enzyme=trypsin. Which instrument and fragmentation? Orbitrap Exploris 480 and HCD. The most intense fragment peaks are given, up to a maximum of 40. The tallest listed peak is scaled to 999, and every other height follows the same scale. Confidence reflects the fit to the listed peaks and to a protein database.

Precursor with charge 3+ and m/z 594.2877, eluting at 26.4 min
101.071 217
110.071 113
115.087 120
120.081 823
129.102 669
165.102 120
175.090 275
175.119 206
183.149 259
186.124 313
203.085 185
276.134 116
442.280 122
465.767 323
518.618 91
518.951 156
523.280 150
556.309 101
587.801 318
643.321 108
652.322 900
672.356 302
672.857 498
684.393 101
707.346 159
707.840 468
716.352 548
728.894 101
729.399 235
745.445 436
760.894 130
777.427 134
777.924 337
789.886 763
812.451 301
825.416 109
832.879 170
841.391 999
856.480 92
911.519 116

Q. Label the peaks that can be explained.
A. 175.119 -> y1+, 442.280 -> y4+, 465.767 -> y8++, 523.280 -> y9++, 587.801 -> y10++, 652.322 -> y11++, 716.352 -> y12++, 789.886 -> y13++, 841.391 -> y14++, 203.085 -> b2+, 643.321 -> y11-H2O++, 707.346 -> y12-H2O++, 707.840 -> y12-NH3++, 832.879 -> y14-NH3++, 175.090 -> a2+, 276.134 -> int. FQ, 101.071 -> imm. Q, 120.081 -> imm. F

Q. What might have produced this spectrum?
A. VCFQEEDFNRAPGLR, 99%

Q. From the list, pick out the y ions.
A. y1, y4, y8, y9, y10, y11, y12, y13 and y14.

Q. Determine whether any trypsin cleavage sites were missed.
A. 1, located after R10.

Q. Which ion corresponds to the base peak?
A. m/z: 841.391 | Ion: y14++ | Description: the last 14 residues (CFQEEDFNRAPGLR), charge 2+

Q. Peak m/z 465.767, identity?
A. The signal at m/z 465.767 corresponds to y8++, namely the last 8 residues (FNRAPGLR), charge 2+.